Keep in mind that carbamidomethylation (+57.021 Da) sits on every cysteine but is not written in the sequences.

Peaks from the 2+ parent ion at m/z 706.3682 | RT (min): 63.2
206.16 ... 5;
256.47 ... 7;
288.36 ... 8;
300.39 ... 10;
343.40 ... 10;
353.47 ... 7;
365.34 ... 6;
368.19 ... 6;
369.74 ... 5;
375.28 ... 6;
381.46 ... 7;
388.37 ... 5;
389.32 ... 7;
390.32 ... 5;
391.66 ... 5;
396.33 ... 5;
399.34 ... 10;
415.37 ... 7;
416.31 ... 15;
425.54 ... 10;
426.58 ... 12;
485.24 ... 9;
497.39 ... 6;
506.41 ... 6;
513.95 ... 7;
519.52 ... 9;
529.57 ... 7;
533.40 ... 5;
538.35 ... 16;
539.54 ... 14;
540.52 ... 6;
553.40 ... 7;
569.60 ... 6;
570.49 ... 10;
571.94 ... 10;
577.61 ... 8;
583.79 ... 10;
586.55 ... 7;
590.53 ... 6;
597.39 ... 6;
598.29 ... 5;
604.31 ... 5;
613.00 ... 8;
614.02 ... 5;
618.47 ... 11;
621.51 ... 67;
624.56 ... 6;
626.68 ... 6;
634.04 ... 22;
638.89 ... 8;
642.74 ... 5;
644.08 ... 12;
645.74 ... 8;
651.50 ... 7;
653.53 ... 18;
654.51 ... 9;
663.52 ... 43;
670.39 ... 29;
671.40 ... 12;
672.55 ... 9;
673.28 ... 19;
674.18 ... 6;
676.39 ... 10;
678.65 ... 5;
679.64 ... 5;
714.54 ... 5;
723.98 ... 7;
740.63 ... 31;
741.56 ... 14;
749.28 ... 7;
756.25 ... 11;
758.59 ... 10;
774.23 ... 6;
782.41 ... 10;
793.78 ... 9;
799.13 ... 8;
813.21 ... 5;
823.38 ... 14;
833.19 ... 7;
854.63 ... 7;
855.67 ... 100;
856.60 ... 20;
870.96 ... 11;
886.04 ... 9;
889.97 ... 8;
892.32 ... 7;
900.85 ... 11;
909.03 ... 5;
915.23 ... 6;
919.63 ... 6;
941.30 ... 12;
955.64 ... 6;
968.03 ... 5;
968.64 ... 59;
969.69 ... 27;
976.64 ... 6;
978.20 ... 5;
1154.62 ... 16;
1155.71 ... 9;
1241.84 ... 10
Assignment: GLSWLDSDLHLR
Confidence in the match: 0.99
Modifications: none | Chemical formula: C63H98N18O19 | Bond coverage: 9 of 11 | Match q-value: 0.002 | Measured neutral mass: 1410.722 Da | Residues whose order the peaks leave open: G1-L2, L11-R12
Fragment annotation: 288.36: y2, 416.31: a4, 425.54: y3, 529.57: a5, 538.35: y4, 621.51: y10++, 653.53: y5, 740.63: y6, 855.67: y7, 856.60: y7 13C, 968.64: y8, 969.69: y8 13C, 1154.62: y9, 1155.71: y9 13C, 1241.84: y10

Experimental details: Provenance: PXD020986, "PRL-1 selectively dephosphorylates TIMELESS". The origin of the sample is Drosophila melanogaster. The sample: strain: S2; material: cells, immunoprecipitated gel band. The protease used was trypsin. The mass spectrometer used was LTQ Orbitrap Elite, with CID as the fragmentation method. Fragment m/z values are accurate only to about 0.5.